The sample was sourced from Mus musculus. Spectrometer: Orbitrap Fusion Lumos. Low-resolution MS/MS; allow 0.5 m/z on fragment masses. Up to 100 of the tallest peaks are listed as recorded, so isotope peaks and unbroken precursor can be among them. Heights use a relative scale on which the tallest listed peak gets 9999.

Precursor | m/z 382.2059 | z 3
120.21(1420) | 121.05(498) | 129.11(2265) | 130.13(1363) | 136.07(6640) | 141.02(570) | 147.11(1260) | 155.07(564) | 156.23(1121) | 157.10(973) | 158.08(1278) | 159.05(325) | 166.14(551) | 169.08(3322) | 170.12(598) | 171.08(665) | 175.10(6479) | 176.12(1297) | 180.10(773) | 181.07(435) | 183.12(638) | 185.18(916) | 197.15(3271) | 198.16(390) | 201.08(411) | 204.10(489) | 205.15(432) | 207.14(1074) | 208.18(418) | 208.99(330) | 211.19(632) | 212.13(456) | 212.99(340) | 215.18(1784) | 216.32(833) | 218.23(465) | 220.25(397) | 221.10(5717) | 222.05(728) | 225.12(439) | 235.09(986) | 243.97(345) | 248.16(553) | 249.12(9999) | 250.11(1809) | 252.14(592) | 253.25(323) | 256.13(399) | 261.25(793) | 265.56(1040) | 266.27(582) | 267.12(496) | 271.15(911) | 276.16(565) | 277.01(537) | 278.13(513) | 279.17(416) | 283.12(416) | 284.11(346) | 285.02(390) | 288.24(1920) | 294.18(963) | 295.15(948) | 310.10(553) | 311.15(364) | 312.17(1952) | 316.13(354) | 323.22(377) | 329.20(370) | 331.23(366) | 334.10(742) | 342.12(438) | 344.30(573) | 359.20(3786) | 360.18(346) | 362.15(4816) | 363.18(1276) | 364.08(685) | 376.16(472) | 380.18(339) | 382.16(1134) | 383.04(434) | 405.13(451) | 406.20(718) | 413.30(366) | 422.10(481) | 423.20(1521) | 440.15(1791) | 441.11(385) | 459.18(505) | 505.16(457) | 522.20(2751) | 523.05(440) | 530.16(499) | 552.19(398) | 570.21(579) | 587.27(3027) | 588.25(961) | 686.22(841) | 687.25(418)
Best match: [-17.0265]-QHLPVFQHR 99%
Modifications: ammonia loss on the N-terminus
Formula: C53H77N17O12
Calculated mass: 1143.5938 Da
Mass error: +1.8 ppm
Intensity explained: 37%
Bonds covered: 7 of 8
Protein's organism: Mus musculus
Explained peaks: 158.08 [y1-NH3] | 175.10 [y1] | 221.10 [a2] | 249.12 [b2] | 294.18 [y4^2+ or y2-H2O] | 312.17 [y2] | 362.15 [b3] | 363.18 [b3 isotope] | 423.20 [y3-NH3] | 440.15 [y3] | 441.11 [y3 isotope] | 459.18 [b4] | 587.27 [y4] | 588.25 [y4 isotope] | 686.22 [y5] | 687.25 [y5 isotope]